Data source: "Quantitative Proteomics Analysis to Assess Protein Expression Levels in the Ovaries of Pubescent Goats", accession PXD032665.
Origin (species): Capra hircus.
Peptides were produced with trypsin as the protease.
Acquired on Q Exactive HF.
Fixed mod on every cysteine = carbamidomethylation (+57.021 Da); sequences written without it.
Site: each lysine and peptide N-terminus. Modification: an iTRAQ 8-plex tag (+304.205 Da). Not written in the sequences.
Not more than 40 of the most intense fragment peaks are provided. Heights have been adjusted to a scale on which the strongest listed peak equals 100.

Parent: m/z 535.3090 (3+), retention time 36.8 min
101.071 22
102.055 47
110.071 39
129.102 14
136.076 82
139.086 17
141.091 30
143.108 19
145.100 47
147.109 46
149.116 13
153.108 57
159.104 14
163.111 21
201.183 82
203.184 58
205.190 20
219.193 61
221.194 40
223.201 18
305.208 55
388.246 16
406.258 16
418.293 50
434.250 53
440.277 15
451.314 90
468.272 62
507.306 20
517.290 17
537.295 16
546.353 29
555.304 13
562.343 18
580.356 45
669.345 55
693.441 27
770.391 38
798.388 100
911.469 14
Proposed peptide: YSNELLEK (very high)
Mods: only the fixed ones | Precursor error: -1.7 ppm | Bonds covered: 7 of 7 | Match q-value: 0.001
Annotated peaks:
b4 798.388
y1 451.314
imm Y 136.076
b1 468.272
b3 669.345
whole tag 305.208
imm E 102.055
y2 580.356
a4 770.391
y3 693.441
y2-H2O 562.343
b2-H2O 537.295
a1 440.277
b5 911.469
b2 555.304